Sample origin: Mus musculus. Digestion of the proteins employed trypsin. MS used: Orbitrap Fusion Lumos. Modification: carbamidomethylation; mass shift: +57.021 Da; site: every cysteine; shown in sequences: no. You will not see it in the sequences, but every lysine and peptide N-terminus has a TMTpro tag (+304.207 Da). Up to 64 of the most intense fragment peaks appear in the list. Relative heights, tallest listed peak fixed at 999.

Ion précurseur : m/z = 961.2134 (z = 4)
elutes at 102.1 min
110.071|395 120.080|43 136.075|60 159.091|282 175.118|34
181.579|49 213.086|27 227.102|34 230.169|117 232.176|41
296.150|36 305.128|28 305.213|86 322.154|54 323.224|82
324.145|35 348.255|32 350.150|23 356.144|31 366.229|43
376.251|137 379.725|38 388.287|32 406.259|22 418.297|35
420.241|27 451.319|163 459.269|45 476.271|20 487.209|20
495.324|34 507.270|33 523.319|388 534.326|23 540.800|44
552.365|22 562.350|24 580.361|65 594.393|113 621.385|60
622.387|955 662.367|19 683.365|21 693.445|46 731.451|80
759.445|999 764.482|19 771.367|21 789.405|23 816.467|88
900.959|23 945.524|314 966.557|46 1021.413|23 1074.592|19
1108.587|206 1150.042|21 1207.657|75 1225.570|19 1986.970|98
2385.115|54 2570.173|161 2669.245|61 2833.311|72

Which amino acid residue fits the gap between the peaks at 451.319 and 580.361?
Observed 129.042, residue mass 129.043, matched to glutamate (E).

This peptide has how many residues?
Length: 28 residues.

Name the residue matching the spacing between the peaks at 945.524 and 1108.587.
Spacing 163.063 -> tyrosine (Y), residue mass 163.063.

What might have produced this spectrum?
{"AFVHWYVGEGM[Oxidation]EEGEFSEAREDMAALEK": "confident"}

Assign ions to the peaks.
ion	m/z
imm(H)	110.071
imm(F)	120.080
imm(Y)	136.075
imm(W)	159.091
int. HW-28	296.150
cleaved tag	305.213
int. WY-28	322.154
int. HW	324.145
a1	348.255
int. WY	350.150
b1	376.251
y1	451.319
int. HWY	487.209
a2	495.324
b2	523.319
y2-18	562.350
y2	580.361
a3	594.393
b3	622.387
y3	693.445
a4	731.451
b4	759.445
y4	764.482
y13(2+)	900.959
b5	945.524
y6	966.557
b6	1108.587
b7	1207.657
y15	1986.970
y19-64	2385.115
y23-64	2833.311

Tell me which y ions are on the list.
y1, y2, y3, y4, y6, y13 and y15.